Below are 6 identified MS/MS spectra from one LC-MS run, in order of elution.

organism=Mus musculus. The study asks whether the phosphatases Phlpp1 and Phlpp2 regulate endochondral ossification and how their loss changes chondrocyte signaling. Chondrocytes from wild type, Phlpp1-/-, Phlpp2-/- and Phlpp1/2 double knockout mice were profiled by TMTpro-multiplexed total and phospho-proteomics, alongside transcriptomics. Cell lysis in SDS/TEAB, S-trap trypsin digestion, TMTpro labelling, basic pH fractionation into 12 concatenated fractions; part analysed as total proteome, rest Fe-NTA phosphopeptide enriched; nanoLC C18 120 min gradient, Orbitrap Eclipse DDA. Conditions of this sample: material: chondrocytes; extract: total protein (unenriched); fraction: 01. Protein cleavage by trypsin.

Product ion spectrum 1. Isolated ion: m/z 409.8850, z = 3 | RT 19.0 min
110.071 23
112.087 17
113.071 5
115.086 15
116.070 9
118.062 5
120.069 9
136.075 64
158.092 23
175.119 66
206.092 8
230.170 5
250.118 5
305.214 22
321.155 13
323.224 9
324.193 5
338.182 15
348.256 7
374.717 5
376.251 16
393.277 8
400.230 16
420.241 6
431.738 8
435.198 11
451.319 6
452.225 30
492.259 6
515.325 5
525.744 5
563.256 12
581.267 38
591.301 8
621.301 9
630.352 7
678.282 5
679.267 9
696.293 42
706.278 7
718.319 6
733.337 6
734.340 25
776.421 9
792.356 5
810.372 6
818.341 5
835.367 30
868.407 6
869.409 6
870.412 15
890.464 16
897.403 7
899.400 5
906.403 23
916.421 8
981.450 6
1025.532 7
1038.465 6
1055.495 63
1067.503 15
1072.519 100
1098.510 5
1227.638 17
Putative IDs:
#1 [TMTpro]-ARDENYR - high, 99%
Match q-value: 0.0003; From protein: Vitamin K epoxide reductase complex subunit 1 (Vkorc1, Q9CRC0); Residues: 34-40; Taxon: Mus musculus; Neutral mass: 1226.633 Da
Ion assignments:
110.071 23 ?
112.087 17 Imm-R-NH3
113.071 5 ?
115.086 15 ?
116.070 9 ?
118.062 5 ?
120.069 9 ?
136.075 64 Imm-Y
158.092 23 y1-NH3
175.119 66 y1
206.092 8 ?
230.170 5 ?
250.118 5 ?
305.214 22 cleaved tag
321.155 13 y2-NH3
323.224 9 ?
324.193 5 b3^2
338.182 15 y2
348.256 7 a1
374.717 5 ?
376.251 16 b1
393.277 8 ?
400.230 16 ?
420.241 6 ?
431.738 8 ?
435.198 11 y3-NH3
451.319 6 ?
452.225 30 y3
492.259 6 ?
515.325 5 b2-NH3
525.744 5 ?
563.256 12 y4-H2O
581.267 38 y4
591.301 8 ?
621.301 9 ?
630.352 7 b3-NH3
678.282 5 y5-H2O
679.267 9 y5-NH3
696.293 42 y5
706.278 7 ?
718.319 6 ?
733.337 6 ?
734.340 25 ?
776.421 9 b4
792.356 5 ?
810.372 6 ?
818.341 5 ?
835.367 30 y6-NH3
868.407 6 ?
869.409 6 ?
870.412 15 ?
890.464 16 b5
897.403 7 ?
899.400 5 ?
906.403 23 ?
916.421 8 ?
981.450 6 ?
1025.532 7 ?
1038.465 6 ?
1055.495 63 ?
1067.503 15 ?
1072.519 100 ?
1098.510 5 ?
1227.638 17 p

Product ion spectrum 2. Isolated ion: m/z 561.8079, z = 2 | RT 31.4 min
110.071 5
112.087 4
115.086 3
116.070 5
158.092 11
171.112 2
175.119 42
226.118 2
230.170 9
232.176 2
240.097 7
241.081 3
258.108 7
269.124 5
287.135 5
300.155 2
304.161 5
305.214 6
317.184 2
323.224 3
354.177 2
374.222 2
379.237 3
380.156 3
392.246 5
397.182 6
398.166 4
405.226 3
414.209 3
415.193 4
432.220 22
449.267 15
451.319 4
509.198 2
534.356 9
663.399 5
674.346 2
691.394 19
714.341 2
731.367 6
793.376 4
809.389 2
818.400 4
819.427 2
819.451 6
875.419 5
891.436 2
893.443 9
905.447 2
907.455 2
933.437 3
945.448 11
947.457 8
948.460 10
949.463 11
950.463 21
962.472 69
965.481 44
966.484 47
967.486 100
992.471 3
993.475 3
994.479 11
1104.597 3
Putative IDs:
#1 [TMTpro]-SGLEQER - high, 98%
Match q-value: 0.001; From protein: Coiled-coil domain-containing protein 9 (Ccdc9, Q8VC31); Residues: 231-237; Taxon: Mus musculus; Neutral mass: 1121.601 Da
Ion assignments:
110.071 5 ?
112.087 4 Imm-R-NH3
115.086 3 ?
116.070 5 ?
158.092 11 y1-NH3
171.112 2 ?
175.119 42 y1
226.118 2 ?
230.170 9 ?
232.176 2 ?
240.097 7 ?
241.081 3 ?
258.108 7 ?
269.124 5 ?
287.135 5 y2-NH3
300.155 2 internal GLE
304.161 5 y2
305.214 6 cleaved tag
317.184 2 ?
323.224 3 ?
354.177 2 ?
374.222 2 ?
379.237 3 ?
380.156 3 ?
392.246 5 b1
397.182 6 ?
398.166 4 ?
405.226 3 ?
414.209 3 y3-H2O
415.193 4 y3-NH3
432.220 22 y3
449.267 15 b2
451.319 4 ?
509.198 2 ?
534.356 9 a3
663.399 5 a4
674.346 2 y5
691.394 19 b4
714.341 2 y6-NH3
731.367 6 y6
793.376 4 ?
809.389 2 ?
818.400 4 ?
819.427 2 ?
819.451 6 b5
875.419 5 ?
891.436 2 ?
893.443 9 ?
905.447 2 ?
907.455 2 ?
933.437 3 ?
945.448 11 ?
947.457 8 ?
948.460 10 ?
949.463 11 ?
950.463 21 ?
962.472 69 ?
965.481 44 ?
966.484 47 ?
967.486 100 ?
992.471 3 ?
993.475 3 ?
994.479 11 ?
1104.597 3 ?

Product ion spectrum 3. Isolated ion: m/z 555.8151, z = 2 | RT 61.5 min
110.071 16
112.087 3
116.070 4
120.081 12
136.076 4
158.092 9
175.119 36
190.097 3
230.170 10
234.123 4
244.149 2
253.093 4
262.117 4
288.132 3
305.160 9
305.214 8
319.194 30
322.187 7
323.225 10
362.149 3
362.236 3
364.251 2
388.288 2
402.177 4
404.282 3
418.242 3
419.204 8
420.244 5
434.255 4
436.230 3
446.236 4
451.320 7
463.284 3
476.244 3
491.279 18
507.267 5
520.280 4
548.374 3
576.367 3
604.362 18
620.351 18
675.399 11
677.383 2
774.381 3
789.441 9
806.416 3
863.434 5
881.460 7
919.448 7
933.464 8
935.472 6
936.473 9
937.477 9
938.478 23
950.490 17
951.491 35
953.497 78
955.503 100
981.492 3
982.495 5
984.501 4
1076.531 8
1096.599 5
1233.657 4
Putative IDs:
#1 [TMTpro]-GELANFR - fairly high, 95%
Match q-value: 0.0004; Neutral mass: 1109.616 Da
Ion assignments:
110.071 16 ?
112.087 3 Imm-R-NH3
116.070 4 ?
120.081 12 Imm-F
136.076 4 ?
158.092 9 y1-NH3
175.119 36 y1
190.097 3 ?
230.170 10 ?
234.123 4 ?
244.149 2 ?
253.093 4 ?
262.117 4 ?
288.132 3 ?
305.160 9 y2-NH3
305.214 8 cleaved tag
319.194 30 ?
322.187 7 y2
323.225 10 ?
362.149 3 ?
362.236 3 b1
364.251 2 ?
388.288 2 ?
402.177 4 ?
404.282 3 ?
418.242 3 ?
419.204 8 y3-NH3
420.244 5 ?
434.255 4 ?
436.230 3 y3
446.236 4 internal LANF
451.320 7 ?
463.284 3 a2
476.244 3 ?
491.279 18 b2
507.267 5 y4
520.280 4 ?
548.374 3 ?
576.367 3 a3
604.362 18 b3
620.351 18 y5
675.399 11 b4
677.383 2 ?
774.381 3 ?
789.441 9 b5
806.416 3 ?
863.434 5 ?
881.460 7 ?
919.448 7 ?
933.464 8 ?
935.472 6 ?
936.473 9 ?
937.477 9 ?
938.478 23 ?
950.490 17 ?
951.491 35 ?
953.497 78 ?
955.503 100 ?
981.492 3 ?
982.495 5 ?
984.501 4 ?
1076.531 8 ?
1096.599 5 ?
1233.657 4 ?

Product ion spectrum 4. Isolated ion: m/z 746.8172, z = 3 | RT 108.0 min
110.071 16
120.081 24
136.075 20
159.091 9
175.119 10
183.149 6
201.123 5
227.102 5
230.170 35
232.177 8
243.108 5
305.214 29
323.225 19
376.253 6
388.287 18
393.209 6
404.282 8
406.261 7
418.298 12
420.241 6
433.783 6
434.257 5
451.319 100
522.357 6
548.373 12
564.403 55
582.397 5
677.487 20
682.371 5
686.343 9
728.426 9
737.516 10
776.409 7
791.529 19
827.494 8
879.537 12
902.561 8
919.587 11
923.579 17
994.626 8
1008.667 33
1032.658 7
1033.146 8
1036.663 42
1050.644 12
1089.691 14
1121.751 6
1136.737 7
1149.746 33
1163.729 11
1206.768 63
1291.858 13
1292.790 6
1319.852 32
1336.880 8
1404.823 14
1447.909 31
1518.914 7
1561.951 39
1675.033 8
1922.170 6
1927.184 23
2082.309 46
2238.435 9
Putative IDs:
#1 [TMTpro]-K[TMTpro]EGLLGLQNLLK[TMTpro] - high, 99%
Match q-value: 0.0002; Neutral mass: 2237.430 Da
Ion assignments:
110.071 16 ?
120.081 24 ?
136.075 20 ?
159.091 9 ?
175.119 10 ?
183.149 6 ?
201.123 5 ?
227.102 5 ?
230.170 35 ?
232.177 8 ?
243.108 5 internal QN
305.214 29 cleaved tag
323.225 19 ?
376.253 6 ?
388.287 18 ?
393.209 6 ?
404.282 8 ?
406.261 7 ?
418.298 12 ?
420.241 6 ?
433.783 6 b2^2
434.257 5 ?
451.319 100 y1
522.357 6 ?
548.373 12 ?
564.403 55 y2
582.397 5 ?
677.487 20 y3
682.371 5 ?
686.343 9 ?
728.426 9 ?
737.516 10 b1
776.409 7 ?
791.529 19 y4
827.494 8 ?
879.537 12 ?
902.561 8 y5-NH3
919.587 11 y5
923.579 17 b3
994.626 8 ?
1008.667 33 a4
1032.658 7 ?
1033.146 8 ?
1036.663 42 b4
1050.644 12 ?
1089.691 14 y7
1121.751 6 a5
1136.737 7 ?
1149.746 33 b5
1163.729 11 ?
1206.768 63 b6
1291.858 13 a7
1292.790 6 ?
1319.852 32 b7
1336.880 8 ?
1404.823 14 ?
1447.909 31 b8
1518.914 7 ?
1561.951 39 b9
1675.033 8 b10
1922.170 6 ?
1927.184 23 ?
2082.309 46 ?
2238.435 9 p

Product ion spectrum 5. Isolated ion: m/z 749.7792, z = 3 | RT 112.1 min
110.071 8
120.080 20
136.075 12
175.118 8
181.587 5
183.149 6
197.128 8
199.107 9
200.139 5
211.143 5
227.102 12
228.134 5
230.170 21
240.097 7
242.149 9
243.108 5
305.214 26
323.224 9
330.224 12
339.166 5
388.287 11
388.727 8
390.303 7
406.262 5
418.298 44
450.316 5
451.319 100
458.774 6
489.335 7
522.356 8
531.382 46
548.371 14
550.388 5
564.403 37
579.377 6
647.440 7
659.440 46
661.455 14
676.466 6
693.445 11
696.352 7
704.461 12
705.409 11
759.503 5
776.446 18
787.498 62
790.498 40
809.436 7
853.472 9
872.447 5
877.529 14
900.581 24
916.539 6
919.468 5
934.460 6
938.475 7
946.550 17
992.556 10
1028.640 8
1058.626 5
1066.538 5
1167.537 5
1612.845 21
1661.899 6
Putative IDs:
#1 [TMTpro]-LLQQLQNLDSPELK[TMTpro] - high, 99%
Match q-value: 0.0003; From protein: Tuberin (Tsc2, Q61037); Residues: 368-381; Taxon: Mus musculus; Neutral mass: 2246.316 Da
Ion assignments:
110.071 8 ?
120.080 20 ?
136.075 12 ?
175.118 8 ?
181.587 5 ?
183.149 6 ?
197.128 8 ?
199.107 9 internal PE-CO
200.139 5 internal NL-CO
211.143 5 ?
227.102 12 internal PE
228.134 5 internal NL
230.170 21 ?
240.097 7 ?
242.149 9 internal LQ
243.108 5 internal QN
305.214 26 cleaved tag
323.224 9 ?
330.224 12 ?
339.166 5 ?
388.287 11 ?
388.727 8 ?
390.303 7 a1
406.262 5 ?
418.298 44 b1
450.316 5 ?
451.319 100 y1
458.774 6 ?
489.335 7 ?
522.356 8 ?
531.382 46 b2
548.371 14 ?
550.388 5 ?
564.403 37 y2
579.377 6 ?
647.440 7 ?
659.440 46 b3
661.455 14 ?
676.466 6 ?
693.445 11 y3
696.352 7 ?
704.461 12 ?
705.409 11 ?
759.503 5 a4
776.446 18 ?
787.498 62 b4
790.498 40 y4
809.436 7 ?
853.472 9 ?
872.447 5 ?
877.529 14 y5
900.581 24 b5
916.539 6 ?
919.468 5 ?
934.460 6 ?
938.475 7 ?
946.550 17 ?
992.556 10 y6
1028.640 8 b6
1058.626 5 ?
1066.538 5 ?
1167.537 5 ?
1612.845 21 ?
1661.899 6 ?

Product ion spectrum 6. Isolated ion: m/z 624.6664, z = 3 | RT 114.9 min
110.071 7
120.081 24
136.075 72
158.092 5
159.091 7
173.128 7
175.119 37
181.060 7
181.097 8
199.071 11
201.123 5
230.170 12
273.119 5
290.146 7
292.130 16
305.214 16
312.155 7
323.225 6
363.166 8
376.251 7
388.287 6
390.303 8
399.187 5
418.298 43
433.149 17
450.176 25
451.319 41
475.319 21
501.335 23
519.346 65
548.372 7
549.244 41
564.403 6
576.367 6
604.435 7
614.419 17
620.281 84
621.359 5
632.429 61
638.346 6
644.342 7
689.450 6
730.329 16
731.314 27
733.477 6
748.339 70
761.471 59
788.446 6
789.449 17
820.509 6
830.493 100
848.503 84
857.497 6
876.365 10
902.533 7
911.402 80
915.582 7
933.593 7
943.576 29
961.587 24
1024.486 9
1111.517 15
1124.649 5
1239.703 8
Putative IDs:
#1 [TMTpro]-LTLESLYQAVC[Carbamidomethyl]DR - high, 99%
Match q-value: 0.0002; From protein: Ubiquitin carboxyl-terminal hydrolase 4 (Usp4, P35123); Residues: 614-626; Taxon: Mus musculus; Neutral mass: 1870.977 Da
Ion assignments:
110.071 7 ?
120.081 24 ?
136.075 72 Imm-Y
158.092 5 y1-NH3
159.091 7 ?
173.128 7 internal SL-CO
175.119 37 y1
181.060 7 ?
181.097 8 ?
199.071 11 ?
201.123 5 internal SL
230.170 12 ?
273.119 5 y2-NH3
290.146 7 y2
292.130 16 internal YQ
305.214 16 cleaved tag
312.155 7 ?
323.225 6 ?
363.166 8 internal YQA
376.251 7 ?
388.287 6 ?
390.303 8 a1
399.187 5 ?
418.298 43 b1
433.149 17 y3-NH3
450.176 25 y3
451.319 41 ?
475.319 21 ?
501.335 23 b2-H2O
519.346 65 b2
548.372 7 ?
549.244 41 y4
564.403 6 ?
576.367 6 ?
604.435 7 a3
614.419 17 b3-H2O
620.281 84 y5
621.359 5 ?
632.429 61 b3
638.346 6 ?
644.342 7 ?
689.450 6 ?
730.329 16 y6-H2O
731.314 27 y6-NH3
733.477 6 a4
748.339 70 y6
761.471 59 b4
788.446 6 ?
789.449 17 ?
820.509 6 a5
830.493 100 b5-H2O
848.503 84 b5
857.497 6 ?
876.365 10 ?
902.533 7 ?
911.402 80 y7
915.582 7 ?
933.593 7 a6
943.576 29 b6-H2O
961.587 24 b6
1024.486 9 y8
1111.517 15 y9
1124.649 5 b7
1239.703 8 ?